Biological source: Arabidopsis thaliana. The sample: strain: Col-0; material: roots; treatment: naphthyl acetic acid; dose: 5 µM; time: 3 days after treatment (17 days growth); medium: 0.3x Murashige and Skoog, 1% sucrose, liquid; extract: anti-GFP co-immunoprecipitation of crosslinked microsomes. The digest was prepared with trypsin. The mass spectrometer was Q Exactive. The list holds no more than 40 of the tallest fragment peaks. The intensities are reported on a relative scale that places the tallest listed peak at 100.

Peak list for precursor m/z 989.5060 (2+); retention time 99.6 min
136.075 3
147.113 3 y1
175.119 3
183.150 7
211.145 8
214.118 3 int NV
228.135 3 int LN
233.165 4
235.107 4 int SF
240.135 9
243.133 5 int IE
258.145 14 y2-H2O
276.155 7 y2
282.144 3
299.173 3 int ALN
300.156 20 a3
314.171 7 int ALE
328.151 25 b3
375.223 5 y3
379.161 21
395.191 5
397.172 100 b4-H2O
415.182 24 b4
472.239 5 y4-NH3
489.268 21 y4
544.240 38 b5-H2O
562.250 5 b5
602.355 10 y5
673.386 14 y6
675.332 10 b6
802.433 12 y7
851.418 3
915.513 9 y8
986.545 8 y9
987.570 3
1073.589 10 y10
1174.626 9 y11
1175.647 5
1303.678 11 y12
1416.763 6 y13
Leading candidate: [Formyl]-EGLSFIETSALEALNVEK
Match confidence: 70%
Other possibilities: EGLS[Formyl]FIETSALEALNVEK (20%)